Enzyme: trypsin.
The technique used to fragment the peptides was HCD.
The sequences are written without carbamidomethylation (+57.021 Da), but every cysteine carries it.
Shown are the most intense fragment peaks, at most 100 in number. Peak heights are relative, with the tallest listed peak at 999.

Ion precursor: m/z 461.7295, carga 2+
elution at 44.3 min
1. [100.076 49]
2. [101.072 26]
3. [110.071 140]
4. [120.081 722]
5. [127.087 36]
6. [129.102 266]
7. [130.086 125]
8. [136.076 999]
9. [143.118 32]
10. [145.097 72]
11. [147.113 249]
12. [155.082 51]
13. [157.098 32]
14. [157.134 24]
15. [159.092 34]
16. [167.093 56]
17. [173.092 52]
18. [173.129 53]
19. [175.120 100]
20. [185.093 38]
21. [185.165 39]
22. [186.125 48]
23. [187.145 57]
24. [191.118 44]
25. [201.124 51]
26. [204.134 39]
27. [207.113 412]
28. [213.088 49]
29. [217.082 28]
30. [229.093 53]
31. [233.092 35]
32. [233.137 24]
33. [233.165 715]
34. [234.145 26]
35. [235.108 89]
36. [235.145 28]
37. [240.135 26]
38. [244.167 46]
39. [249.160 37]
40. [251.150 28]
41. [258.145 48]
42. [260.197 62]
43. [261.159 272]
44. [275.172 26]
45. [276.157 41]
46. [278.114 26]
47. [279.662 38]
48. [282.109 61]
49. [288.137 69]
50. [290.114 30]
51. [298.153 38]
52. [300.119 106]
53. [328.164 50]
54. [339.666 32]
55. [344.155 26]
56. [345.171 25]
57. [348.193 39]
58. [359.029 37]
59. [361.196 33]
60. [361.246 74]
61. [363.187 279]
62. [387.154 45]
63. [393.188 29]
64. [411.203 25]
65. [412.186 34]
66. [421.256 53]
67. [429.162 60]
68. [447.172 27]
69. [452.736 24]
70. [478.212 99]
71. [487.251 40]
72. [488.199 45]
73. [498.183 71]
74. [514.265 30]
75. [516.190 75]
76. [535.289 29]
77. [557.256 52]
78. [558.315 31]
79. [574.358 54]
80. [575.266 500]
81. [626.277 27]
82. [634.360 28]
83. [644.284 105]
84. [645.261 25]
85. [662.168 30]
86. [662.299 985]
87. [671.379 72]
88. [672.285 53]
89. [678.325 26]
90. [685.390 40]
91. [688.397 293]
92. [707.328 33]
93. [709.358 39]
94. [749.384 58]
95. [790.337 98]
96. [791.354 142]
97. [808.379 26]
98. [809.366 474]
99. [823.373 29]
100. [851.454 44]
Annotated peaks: y1 (147.11); y2 (276.16); y3 (363.19); y4 (478.21); y5 (575.27); y5(2+) (288.14); y6 (662.30); y7 (809.37); b2 (261.16); b3 (348.19); y1-H2O (129.10); y1-NH3 (130.09); y2-H2O (258.15); y5-H2O (557.26); y6-H2O (644.28); y7-H2O (791.35); a2 (233.17); int SP-CO (157.10); int SP (185.09); int FS-CO (207.11); int PD (213.09); int SE (217.08); int FS (235.11); int SPD-H2O (282.11); int SPD (300.12); int SPDS (387.15); int PDSE (429.16); imm(F) (120.08)
Putative peptide: IFSPDSEK
Estimated probability: 99%
PTMs: none; Molecular formula: C41H63N9O15; Cleavages seen: 7 of 7; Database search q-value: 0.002